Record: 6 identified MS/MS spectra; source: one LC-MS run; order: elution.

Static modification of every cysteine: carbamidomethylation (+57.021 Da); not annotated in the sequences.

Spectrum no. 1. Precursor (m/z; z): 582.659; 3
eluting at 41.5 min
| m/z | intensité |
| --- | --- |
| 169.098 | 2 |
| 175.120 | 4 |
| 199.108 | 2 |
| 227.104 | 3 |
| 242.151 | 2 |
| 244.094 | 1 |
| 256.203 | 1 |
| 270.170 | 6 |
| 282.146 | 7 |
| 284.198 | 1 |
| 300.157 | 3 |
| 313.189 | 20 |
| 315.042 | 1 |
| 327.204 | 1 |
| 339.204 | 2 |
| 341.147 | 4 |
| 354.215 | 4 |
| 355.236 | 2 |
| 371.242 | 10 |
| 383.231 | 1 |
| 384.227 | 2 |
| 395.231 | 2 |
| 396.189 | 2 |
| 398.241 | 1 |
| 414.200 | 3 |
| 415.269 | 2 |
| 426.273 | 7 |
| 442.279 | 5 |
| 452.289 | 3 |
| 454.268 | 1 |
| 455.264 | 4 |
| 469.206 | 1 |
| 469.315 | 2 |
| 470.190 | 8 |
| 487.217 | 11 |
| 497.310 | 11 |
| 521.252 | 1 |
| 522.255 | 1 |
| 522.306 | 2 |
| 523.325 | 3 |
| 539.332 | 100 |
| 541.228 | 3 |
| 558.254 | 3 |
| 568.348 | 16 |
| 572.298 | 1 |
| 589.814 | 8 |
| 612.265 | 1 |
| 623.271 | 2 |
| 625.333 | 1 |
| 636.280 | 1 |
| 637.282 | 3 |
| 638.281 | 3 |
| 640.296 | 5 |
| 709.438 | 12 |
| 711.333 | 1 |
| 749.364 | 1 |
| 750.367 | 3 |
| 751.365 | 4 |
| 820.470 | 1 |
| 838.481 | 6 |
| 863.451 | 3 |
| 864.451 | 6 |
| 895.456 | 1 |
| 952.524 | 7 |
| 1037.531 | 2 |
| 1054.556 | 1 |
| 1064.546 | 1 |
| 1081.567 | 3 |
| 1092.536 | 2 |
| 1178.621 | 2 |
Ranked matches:
1) AAK(ac)LAAPENEK(ac)PAPVR | 90%
Interpreted peaks: internal AP 169.098, y1 175.120, internal PE-CO 199.108, internal PE 227.104, internal AK(ac) 242.151, internal EN 244.094, internal K(ac)L-CO 256.203, y5++ 270.170, internal EK(ac)-H2O 282.146, internal K(ac)L 284.198, internal EK(ac) 300.157, b3 313.189, internal K(ac)PA 339.204, internal PEN 341.147, y3-NH3 354.215, internal AK(ac)L 355.236, y3 371.242, internal NEK(ac)-H2O 396.189, internal NEK(ac) 414.200, b4 426.273, y4 442.279, a5 469.315, internal PENE 470.190, b5 497.310, y5-NH3 522.306, y5 539.332, b6 568.348, y10++ 589.814, y11++ 625.333, internal PENEK(ac) 640.296, y6 709.438, y7-H2O 820.470, y7 838.481, y8 952.524, b10 1037.531, y9-NH3 1064.546, y9 1081.567, y10 1178.621

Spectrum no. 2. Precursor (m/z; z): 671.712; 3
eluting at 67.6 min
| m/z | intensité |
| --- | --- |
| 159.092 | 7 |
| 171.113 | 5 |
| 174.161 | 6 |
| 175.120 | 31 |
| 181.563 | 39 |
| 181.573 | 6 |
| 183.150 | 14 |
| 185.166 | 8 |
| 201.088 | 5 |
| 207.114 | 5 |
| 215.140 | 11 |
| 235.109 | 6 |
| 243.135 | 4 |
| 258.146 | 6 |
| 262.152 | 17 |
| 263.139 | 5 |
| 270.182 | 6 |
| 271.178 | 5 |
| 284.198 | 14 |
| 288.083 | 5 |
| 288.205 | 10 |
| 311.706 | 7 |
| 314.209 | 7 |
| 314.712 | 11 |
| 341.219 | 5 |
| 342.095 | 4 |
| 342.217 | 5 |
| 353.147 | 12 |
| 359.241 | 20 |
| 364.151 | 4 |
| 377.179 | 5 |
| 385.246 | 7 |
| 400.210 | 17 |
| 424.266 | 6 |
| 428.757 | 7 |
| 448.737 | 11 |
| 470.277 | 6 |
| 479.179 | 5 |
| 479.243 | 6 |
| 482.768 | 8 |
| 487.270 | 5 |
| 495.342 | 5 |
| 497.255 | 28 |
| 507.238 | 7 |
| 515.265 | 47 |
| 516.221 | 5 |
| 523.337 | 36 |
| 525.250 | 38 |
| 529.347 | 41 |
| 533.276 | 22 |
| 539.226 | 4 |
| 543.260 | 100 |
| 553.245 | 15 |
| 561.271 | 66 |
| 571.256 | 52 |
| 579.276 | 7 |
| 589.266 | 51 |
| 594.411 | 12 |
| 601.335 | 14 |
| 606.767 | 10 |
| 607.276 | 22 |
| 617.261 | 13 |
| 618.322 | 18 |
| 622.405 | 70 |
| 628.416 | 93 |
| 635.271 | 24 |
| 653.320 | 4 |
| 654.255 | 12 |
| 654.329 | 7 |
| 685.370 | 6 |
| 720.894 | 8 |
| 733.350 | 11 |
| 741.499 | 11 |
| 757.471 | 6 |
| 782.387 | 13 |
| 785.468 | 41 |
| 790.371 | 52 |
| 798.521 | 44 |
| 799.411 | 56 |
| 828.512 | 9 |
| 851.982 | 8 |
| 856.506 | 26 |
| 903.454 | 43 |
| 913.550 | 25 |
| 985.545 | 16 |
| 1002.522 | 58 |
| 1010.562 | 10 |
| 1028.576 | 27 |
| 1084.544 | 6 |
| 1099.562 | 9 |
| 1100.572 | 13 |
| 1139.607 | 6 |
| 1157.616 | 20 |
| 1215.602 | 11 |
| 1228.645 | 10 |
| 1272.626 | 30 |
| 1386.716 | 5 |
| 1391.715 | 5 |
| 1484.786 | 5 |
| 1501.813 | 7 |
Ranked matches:
1) RGPLVVYAEDNGIVK(carb)ALR | 85%
Interpreted peaks: y1 175.120, internal GIV 270.182, y2-NH3 271.178, y2 288.205, b6++ 311.706, y3-NH3 342.217, y3 359.241, internal YAE 364.151, b4 424.266, b8++ 428.757, internal YAED 479.179, a5 495.342, b5 523.337, a6 594.411, b6 622.405, a7 757.471, b7 785.468, a8 828.512, y15++ 851.982, b8 856.506, y8 913.550, b9 985.545, y9-H2O 1010.562, y9 1028.576, b10 1100.572, y10-H2O 1139.607, y10 1157.616, y11 1228.645, y12 1391.715

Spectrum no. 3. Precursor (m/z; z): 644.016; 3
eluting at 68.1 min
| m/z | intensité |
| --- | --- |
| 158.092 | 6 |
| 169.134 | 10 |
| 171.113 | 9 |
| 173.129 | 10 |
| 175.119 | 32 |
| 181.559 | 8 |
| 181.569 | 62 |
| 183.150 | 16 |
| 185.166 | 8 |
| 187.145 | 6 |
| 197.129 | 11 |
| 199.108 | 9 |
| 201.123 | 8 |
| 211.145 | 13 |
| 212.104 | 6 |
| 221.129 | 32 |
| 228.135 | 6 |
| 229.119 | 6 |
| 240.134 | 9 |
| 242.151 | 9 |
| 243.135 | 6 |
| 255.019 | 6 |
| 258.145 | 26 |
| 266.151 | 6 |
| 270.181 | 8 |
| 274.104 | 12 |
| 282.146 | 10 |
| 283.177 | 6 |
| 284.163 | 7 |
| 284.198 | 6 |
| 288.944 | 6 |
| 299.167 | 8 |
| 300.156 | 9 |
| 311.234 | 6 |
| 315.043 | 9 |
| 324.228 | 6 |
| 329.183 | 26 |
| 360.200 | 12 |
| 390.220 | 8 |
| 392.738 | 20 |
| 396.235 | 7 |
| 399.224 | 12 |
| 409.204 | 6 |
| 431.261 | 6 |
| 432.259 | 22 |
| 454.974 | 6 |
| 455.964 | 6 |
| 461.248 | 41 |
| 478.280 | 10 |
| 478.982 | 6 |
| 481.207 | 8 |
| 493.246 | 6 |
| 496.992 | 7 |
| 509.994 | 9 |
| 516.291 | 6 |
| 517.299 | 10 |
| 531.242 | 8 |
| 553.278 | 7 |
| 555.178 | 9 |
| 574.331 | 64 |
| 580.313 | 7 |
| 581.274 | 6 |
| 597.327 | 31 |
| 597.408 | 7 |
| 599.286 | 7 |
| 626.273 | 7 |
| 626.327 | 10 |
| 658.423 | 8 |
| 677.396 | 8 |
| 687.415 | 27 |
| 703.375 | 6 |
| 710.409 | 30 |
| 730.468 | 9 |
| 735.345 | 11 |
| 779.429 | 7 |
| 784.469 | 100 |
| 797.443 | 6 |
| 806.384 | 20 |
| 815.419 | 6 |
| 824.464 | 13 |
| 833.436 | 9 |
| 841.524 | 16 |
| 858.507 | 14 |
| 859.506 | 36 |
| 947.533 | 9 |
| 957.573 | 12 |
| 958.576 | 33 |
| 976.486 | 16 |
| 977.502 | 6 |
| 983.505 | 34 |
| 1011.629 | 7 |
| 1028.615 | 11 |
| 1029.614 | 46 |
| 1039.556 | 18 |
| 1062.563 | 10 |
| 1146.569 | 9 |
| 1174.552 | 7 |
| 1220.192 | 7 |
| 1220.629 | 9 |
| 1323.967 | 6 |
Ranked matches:
1) PVTEK(ac)LSADYPLLTGQR | 99%
Interpreted peaks: y1-NH3 158.092, a2 169.134, y1 175.119, b2 197.129, a3 270.181, internal SAD 274.104, b5++ 299.167, internal PLL 324.228, y3 360.200, b7-H2O++ 390.220, y7++ 392.738, b7++ 399.224, b4-H2O 409.204, y4 461.248, y5 574.331, b5 597.327, y6 687.415, b6 710.409, b7-H2O 779.429, y7 784.469, b7 797.443, y8 947.533, b9 983.505, y9 1062.563, b10 1146.569, y11 1220.629

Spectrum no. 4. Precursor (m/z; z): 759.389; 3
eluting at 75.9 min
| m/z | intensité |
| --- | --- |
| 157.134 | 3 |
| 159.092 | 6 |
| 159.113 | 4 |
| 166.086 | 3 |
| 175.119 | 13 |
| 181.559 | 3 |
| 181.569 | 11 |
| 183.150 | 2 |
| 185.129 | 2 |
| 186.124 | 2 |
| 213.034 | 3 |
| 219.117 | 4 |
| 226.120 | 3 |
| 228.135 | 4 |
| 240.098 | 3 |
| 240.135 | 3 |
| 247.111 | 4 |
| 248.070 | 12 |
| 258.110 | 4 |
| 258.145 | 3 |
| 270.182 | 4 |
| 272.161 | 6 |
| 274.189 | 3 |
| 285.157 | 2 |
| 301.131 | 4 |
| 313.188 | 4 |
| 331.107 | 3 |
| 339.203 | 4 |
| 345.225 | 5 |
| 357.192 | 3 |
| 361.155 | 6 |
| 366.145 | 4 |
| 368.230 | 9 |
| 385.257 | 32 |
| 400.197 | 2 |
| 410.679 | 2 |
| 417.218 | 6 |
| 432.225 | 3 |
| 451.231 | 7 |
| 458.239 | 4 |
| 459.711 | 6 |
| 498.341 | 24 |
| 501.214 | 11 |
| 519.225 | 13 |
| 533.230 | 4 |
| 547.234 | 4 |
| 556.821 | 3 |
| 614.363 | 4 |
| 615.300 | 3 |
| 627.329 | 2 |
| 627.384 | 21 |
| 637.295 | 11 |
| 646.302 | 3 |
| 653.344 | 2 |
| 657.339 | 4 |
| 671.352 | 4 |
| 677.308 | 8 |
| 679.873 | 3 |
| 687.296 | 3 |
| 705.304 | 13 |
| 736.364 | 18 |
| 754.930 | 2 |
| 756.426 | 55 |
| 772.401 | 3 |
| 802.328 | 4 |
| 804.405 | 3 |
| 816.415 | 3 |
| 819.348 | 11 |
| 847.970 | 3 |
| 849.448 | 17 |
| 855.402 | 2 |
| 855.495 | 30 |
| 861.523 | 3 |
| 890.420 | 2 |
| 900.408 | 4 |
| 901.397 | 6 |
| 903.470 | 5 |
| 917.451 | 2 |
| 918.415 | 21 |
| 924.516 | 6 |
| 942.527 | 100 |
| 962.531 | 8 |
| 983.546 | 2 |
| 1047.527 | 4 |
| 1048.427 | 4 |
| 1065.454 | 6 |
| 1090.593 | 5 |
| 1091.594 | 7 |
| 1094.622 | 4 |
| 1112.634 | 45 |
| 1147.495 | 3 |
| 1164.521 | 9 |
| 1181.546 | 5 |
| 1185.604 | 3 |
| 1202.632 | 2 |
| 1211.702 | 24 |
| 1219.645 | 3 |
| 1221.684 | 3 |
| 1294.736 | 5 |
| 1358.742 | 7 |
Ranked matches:
1) SCTK(ac)WNVM(ox)VK(ac)SVEELPLR | 90%
Interpreted peaks: imm W 159.092, y1 175.119, internal VM(ox)-CO 219.117, internal K(ac)S-H2O 240.135, internal VM(ox) 247.111, b2 248.070, internal K(ac)S 258.145, internal VK(ac) 270.182, internal TK(ac) 272.161, internal WN 301.131, b3-H2O 331.107, internal K(ac)W 357.192, internal NVM(ox) 361.155, y3-NH3 368.230, y3 385.257, internal WNV 400.197, internal M(ox)VK(ac) 417.218, internal TK(ac)W 458.239, b7++ 459.711, y4 498.341, b4-H2O 501.214, b4 519.225, b8++ 533.230, internal WNVM(ox) 547.234, y9++ 556.821, y5 627.384, a5 677.308, y11++ 679.873, b5-H2O 687.296, b5 705.304, y6 756.426, b6-NH3 802.328, b6 819.348, y7 855.495, a7 890.420, b7-H2O 900.408, b7-NH3 901.397, b7 918.415, y8-H2O 924.516, y8 942.527, b8-NH3 1048.427, b8 1065.454, y9-H2O 1094.622, y9 1112.634, b9-NH3 1147.495, b9 1164.521, y10 1211.702, y11-CH4SO 1294.736, y11 1358.742

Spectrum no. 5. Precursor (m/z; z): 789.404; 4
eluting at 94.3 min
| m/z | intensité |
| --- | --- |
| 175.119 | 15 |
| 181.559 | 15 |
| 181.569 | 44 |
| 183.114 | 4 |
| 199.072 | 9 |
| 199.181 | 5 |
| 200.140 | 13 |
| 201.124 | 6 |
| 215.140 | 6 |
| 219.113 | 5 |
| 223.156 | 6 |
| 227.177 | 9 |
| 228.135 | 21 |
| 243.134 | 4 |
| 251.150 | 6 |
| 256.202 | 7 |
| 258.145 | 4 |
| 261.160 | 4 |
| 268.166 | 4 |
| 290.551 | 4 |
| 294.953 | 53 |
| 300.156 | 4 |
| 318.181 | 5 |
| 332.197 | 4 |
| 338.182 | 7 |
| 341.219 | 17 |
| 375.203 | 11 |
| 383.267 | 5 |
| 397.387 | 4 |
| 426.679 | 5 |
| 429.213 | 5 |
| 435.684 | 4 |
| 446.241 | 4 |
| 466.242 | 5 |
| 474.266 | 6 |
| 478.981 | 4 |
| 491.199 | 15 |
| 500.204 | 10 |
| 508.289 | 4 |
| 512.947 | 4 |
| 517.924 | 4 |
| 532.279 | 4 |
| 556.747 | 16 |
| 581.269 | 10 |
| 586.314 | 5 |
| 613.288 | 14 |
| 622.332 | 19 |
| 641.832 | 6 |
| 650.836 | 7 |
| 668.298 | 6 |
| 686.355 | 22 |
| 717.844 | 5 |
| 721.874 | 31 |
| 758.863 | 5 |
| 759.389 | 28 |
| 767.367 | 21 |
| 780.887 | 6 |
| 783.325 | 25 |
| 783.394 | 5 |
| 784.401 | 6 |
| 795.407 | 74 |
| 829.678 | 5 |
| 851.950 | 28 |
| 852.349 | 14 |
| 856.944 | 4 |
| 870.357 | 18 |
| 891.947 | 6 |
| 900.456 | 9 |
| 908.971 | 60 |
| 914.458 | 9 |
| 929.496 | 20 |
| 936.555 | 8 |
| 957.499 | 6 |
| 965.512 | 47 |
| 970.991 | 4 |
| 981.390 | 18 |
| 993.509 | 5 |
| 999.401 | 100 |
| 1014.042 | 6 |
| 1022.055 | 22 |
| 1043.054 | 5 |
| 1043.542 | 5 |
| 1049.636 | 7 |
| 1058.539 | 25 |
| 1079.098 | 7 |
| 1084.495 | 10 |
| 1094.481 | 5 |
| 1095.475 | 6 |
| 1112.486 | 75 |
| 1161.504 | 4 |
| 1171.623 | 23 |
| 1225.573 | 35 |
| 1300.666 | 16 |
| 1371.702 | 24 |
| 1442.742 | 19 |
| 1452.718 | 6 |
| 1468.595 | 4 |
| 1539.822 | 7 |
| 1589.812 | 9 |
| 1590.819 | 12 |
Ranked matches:
1) HINTDSDSELLLNIFAAELEK(ac)HNK(ac)YR | 90%
Interpreted peaks: y1 175.119, internal LL-CO 199.181, internal IN-CO 200.140, internal EL-CO 215.140, internal FA 219.113, a2 223.156, internal LL 227.177, internal IN 228.135, internal EL 243.134, b2 251.150, internal IF 261.160, internal EK(ac) 300.156, internal IFA 332.197, y2 338.182, internal LLN 341.219, internal NIF 375.203, b8-H2O++ 426.679, b8++ 435.684, internal NIFA 446.241, b4 466.242, b9-H2O++ 491.199, b9++ 500.204, y3 508.289, b10++ 556.747, b5 581.269, y8++ 586.314, b11++ 613.288, y4 622.332, y9-H2O++ 641.832, y9++ 650.836, b6 668.298, y10++ 686.355, b13-H2O++ 717.844, y11++ 721.874, y5 759.389, b7 783.325, b14++ 783.394, y12++ 795.407, y13++ 851.950, b8-H2O 852.349, b8 870.357, y14-NH3++ 900.456, y14++ 908.971, y6 929.496, y15++ 965.512, b9-H2O 981.390, b9 999.401, y16++ 1022.055, y7 1058.539, a10 1084.495, b10-H2O 1094.481, b10 1112.486, y8 1171.623, b11 1225.573, y9 1300.666, y10 1371.702, y11 1442.742, y12 1589.812, y12 13C 1590.819

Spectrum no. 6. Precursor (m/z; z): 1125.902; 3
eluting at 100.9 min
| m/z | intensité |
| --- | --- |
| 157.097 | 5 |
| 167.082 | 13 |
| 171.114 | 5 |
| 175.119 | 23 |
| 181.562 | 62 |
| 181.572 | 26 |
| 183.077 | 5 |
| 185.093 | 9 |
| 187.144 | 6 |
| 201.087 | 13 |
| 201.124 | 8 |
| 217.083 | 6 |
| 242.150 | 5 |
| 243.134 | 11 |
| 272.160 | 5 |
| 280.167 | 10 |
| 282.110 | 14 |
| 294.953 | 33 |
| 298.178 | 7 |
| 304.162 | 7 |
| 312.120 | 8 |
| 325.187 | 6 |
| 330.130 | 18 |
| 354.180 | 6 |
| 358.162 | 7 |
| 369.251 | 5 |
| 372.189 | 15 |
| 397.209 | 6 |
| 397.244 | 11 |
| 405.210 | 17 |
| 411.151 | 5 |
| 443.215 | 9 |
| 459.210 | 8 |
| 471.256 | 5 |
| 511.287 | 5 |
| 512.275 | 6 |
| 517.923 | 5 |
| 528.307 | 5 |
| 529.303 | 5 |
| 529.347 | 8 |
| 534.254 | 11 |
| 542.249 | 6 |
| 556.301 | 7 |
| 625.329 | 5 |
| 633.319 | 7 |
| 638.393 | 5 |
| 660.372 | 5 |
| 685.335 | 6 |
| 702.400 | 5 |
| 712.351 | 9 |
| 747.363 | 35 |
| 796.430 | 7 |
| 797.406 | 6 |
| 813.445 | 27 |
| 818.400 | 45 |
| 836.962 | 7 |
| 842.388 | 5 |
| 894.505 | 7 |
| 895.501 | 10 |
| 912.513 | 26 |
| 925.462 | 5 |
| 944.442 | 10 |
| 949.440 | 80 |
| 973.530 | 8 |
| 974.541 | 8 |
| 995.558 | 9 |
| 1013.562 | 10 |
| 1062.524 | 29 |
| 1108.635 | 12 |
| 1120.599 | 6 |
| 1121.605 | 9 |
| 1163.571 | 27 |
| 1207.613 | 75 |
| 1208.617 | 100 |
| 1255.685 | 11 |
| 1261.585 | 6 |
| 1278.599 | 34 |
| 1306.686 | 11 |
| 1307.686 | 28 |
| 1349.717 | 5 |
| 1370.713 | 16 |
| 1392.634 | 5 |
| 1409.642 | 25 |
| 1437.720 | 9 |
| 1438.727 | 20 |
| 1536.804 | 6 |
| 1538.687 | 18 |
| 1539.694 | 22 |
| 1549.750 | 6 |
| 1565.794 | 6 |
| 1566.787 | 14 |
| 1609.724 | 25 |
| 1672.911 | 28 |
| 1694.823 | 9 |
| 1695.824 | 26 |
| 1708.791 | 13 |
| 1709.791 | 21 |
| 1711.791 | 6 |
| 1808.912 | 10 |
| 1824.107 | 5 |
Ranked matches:
1) SLAK(ac)SNK(ac)VTIEDPSIVAEMDTIMANVETER | 90%
Interpreted peaks: internal PS-CO 157.097, internal PS-H2O 167.082, internal VA 171.114, y1 175.119, internal AE-H2O 183.077, internal PS 185.093, internal AE 201.087, b2 201.124, internal DT 217.083, internal AK(ac) 242.150, internal IE 243.134, b3 272.160, internal PSI-H2O 280.167, internal PSI 298.178, y2 304.162, internal K(ac)SN-H2O 354.180, internal IED 358.162, internal K(ac)SN 372.189, internal PSIV 397.244, y3 405.210, internal TIED 459.210, internal SNK(ac)V 471.256, b5-H2O 511.287, b5-NH3 512.275, b5 529.303, y4 534.254, b6-H2O 625.329, y5 633.319, y6 747.363, b7 813.445, y7 818.400, b8-H2O 894.505, b8 912.513, y8 949.440, b9-H2O 995.558, b9 1013.562, y9 1062.524, b10-H2O 1108.635, y10 1163.571, b11 1255.685, y11-NH3 1261.585, y11 1278.599, b12 1370.713, y12 1409.642, b14-H2O 1536.804, y13 1538.687, y13 13C 1539.694, y14 1609.724, y15 1708.791, y15 13C 1709.791

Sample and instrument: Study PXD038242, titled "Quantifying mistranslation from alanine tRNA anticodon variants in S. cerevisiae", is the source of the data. Species: Saccharomyces cerevisiae. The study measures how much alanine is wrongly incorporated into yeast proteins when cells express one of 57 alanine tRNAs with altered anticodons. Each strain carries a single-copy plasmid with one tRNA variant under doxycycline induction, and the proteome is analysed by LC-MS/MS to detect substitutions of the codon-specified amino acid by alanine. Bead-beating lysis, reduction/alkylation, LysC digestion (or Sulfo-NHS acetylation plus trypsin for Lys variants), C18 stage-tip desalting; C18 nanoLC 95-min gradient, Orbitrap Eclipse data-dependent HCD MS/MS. Experimental condition: material: cells; medium: medium lacking leucine and uracil. Protease: trypsin. Instrument: Orbitrap Eclipse; fragmentation: HCD.